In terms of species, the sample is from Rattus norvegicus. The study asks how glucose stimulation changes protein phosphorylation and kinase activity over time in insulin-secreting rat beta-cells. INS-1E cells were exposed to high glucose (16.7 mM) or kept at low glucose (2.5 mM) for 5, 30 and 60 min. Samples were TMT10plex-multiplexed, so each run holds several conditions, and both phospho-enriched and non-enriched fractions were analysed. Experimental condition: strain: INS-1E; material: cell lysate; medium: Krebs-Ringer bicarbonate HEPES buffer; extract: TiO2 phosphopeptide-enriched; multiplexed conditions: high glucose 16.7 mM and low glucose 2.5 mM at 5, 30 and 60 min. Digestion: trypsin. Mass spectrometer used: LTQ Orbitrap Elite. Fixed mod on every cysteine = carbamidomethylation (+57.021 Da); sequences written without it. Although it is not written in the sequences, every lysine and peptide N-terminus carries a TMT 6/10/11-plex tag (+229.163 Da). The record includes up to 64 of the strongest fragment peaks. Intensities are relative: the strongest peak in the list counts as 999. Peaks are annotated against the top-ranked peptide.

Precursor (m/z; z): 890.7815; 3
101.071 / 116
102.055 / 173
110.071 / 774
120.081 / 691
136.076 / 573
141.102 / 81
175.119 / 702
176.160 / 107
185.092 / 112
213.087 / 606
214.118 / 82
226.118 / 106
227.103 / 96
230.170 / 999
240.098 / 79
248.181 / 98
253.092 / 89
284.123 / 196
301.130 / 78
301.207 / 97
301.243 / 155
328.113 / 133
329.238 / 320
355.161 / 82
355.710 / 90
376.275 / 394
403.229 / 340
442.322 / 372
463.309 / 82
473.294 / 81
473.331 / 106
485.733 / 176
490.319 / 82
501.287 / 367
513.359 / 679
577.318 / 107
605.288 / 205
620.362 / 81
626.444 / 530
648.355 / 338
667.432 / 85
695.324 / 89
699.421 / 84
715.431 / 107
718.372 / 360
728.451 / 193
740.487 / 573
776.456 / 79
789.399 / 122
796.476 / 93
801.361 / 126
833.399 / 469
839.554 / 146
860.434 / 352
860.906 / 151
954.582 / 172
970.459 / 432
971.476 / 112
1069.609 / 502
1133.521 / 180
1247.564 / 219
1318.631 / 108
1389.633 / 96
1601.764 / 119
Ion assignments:
mz,ion
175.119,y1 +R
403.229,y3 +VE
605.288,y5 +SD
718.372,y6 +I
833.399,y7 +D
970.459,y8 +H
485.733,y8^2
1133.521,y9 +Y
1247.564,y10 +N
1389.633,y12 +AA
695.324,y12^2
801.361,y14^2 +PD
329.238,b1 +V
442.322,b2 +I
513.359,b3 +A
626.444,b4 +I
740.487,b5 +N
839.554,b6 +V
954.582,b7 +D
1069.609,b8 +D
301.243,a1
185.092,internal-DP-28
213.087,internal-DP
214.118,internal-NV
253.092,internal-HD
284.123,internal-PDA
301.130,internal-YH
328.113,internal-DDP
355.161,internal-PDAA
102.055,immonium E
110.071,immonium H
136.076,immonium Y
230.170,whole tag
Proposed sequence: VIAINVDDPDAANYHDISDVER (confidence 99%)
Modified residues: only the fixed ones | Explained intensity: 69% | Organism: Rattus norvegicus | Observed mass: 2669.323 Da | Order taken from the database: P9-D10, S18-D19, V20-E21